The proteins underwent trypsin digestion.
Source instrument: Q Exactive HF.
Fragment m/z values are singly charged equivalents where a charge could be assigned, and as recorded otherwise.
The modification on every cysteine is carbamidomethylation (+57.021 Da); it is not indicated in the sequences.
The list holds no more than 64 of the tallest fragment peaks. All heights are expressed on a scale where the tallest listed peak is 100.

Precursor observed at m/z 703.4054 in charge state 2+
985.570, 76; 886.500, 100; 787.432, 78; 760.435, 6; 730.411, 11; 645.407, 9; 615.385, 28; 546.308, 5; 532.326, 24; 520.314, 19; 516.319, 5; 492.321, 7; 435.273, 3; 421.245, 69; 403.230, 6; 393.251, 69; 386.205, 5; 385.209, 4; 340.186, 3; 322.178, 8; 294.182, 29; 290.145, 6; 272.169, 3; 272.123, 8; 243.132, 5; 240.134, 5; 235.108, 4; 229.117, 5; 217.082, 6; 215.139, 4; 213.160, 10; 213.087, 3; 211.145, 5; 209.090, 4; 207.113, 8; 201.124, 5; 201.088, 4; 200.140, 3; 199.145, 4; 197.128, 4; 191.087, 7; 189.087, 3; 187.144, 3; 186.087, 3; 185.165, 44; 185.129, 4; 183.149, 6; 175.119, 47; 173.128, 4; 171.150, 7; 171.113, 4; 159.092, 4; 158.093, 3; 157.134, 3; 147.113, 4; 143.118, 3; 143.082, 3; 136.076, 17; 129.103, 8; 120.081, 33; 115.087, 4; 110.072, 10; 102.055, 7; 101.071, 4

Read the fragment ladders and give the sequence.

The precursor ion (m/z 703.4054, charge 2+) has a neutral mass of 1404.796 Da.

y series | from C-terminus | start H2O + H+ (19.018):
y1 175.119: +156.101 = R
y2 290.145: +115.026 = D
y3 403.230: +113.085 = L/I
y4 516.319: +113.089 = L/I
y5 615.385: +99.066 = V
y6 730.411: +115.026 = D
y7 787.432: +57.021 = G
y8 886.500: +99.068 = V
y9 985.570: +99.070 = V
Between the last y ion and the whole peptide (MH+): 420.23 = residues left unassigned

Stepping through the b ions from the N-terminus, beginning from a proton (1.007):
b2 209.090: +208.083 = possibly A + H (order not shown)
b3 322.178: +113.088 = L/I
b4 421.245: +99.067 = V
b5 520.314: +99.069 = V

Reading, N- to C-terminus: [gap 208.083]LVVVGDVLLDR (unresolved stretches are given as masses). L = Leu or Ile.

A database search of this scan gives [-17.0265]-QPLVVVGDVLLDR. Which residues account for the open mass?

- [-17.0265]-QP: calculated 208.085, observed 208.083
Total: 1404.798 Da calculated, 1404.796 Da from the precursor.

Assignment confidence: 99%
Marked peaks: 175.119 is y1 | 290.145 is y2 | 403.230 is y3 | 516.319 is y4 | 615.385 is y5 | 730.411 is y6 | 787.432 is y7 | 886.500 is y8 | 985.570 is y9 | 209.090 is b2 | 322.178 is b3 | 421.245 is b4 | 520.314 is b5 | 158.093 is y1-NH3 | 386.205 is y3-NH3 | 294.182 is a3 | 393.251 is a4 | 492.321 is a5 | 171.150 is internal VV-CO | 183.149 is internal PL-CO | 185.165 is internal LV-CO | 199.145 is internal VV | 201.124 is internal LD-CO | 211.145 is internal PL | 213.160 is internal LV | 229.117 is internal LD | 272.123 is internal VGD | 385.209 is internal GDVL | 101.071 is imm(Q)